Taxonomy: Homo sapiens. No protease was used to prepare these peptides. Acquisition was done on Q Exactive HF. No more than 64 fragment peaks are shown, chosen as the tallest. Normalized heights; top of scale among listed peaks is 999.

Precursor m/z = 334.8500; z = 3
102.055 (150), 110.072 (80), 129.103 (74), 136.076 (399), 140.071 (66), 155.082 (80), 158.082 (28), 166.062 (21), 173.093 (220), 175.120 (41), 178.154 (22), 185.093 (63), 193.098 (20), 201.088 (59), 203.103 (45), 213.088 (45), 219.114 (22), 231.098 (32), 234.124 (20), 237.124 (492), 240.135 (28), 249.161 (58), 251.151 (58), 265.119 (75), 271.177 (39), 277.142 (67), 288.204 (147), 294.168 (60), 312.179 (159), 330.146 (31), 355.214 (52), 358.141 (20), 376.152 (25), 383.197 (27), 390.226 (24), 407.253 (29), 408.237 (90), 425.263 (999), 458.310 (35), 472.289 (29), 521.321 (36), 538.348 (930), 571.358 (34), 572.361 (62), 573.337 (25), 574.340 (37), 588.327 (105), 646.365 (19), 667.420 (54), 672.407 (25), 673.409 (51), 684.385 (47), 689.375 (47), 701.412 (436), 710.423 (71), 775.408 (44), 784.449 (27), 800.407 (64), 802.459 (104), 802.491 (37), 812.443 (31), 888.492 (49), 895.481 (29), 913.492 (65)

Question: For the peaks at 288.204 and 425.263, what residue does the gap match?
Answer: Observed difference: 137.059. Matching residue: histidine (H). Residue mass: 137.059.

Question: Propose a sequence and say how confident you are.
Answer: AETYLHRI
Match confidence: 0.99

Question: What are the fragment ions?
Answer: 425.263 y3, 538.348 y4, 237.124 int. TY-CO, 701.412 y5, 136.076 Imm-Y, 173.093 a2, 102.055 Imm-E, 288.204 y2, 802.459 y6, 408.237 y3-NH3, 110.072 Imm-H, 265.119 int. TY, 913.492 y7-H2O, 294.168 int. HR, 201.088 b2, 251.151 int. LH, 684.385 y5-NH3, 213.088 int. ET-H2O, 203.103 int. ET-CO, 271.177 y2-NH3, 521.321 y4-NH3, 231.098 int. ET, 407.253 y3-H2O, 784.449 y6-H2O

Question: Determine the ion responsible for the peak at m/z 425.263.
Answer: That peak, m/z 425.263, is y3: the last 3 residues (HRI), charge 1+.

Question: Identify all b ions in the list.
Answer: b2.

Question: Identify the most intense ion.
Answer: The ion at m/z 425.263 is y3, corresponding to the last 3 residues (HRI), charge 1+.